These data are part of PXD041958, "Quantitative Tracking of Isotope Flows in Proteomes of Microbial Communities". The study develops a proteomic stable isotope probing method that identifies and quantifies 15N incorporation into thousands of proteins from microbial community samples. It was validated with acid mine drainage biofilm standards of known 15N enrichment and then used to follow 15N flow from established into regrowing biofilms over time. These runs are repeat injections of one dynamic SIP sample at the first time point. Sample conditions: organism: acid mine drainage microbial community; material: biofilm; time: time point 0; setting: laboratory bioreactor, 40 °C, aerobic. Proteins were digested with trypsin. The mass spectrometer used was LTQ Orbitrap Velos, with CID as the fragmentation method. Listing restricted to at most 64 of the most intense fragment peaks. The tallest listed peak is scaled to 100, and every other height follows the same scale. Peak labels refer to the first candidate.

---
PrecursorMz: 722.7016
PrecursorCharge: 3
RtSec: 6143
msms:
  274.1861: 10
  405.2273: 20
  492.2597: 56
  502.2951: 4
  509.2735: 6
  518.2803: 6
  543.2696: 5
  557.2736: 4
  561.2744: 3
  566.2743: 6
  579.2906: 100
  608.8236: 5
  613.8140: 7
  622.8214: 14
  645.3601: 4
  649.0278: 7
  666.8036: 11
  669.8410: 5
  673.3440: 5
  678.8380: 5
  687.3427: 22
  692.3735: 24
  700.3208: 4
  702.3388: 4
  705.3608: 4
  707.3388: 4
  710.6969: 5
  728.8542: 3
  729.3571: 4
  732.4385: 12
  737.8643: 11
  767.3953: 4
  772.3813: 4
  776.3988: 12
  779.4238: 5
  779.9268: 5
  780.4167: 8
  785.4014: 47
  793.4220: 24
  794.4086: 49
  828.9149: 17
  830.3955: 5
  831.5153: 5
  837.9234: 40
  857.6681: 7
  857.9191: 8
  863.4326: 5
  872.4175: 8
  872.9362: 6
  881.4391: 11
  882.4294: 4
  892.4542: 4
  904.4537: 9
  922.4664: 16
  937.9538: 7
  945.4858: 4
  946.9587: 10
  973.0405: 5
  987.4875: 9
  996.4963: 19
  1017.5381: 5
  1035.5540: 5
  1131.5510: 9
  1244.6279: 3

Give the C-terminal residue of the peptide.
That is arginine (R).

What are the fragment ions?
y2 274.1861, y3 405.2273, y4 492.2597, y9-H2O++ 509.2735, y9++ 518.2803, b11-H2O++ 557.2736, b11++ 566.2743, y5 579.2906, b12-H2O++ 613.8140, b12++ 622.8214, b7 645.3601, b13++ 687.3427, y6 692.3735, b14-H2O++ 728.8542, b14-NH3++ 729.3571, b14++ 737.8643, y7-NH3 776.3988, b15-H2O++ 785.4014, y7 793.4220, b15++ 794.4086, b16-H2O++ 828.9149, b16++ 837.9234, b17++ 881.4391, y8-H2O 904.4537, y8 922.4664, b18-H2O++ 937.9538, b18++ 946.9587, b19-H2O++ 987.4875, b19++ 996.4963, y9-H2O 1017.5381, y9 1035.5540, b11 1131.5510, b12 1244.6279

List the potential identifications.
#1 GKGSTLTDEEIIETISSMVR 99%

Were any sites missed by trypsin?
Yes, 1; the enzyme did not cut after K2.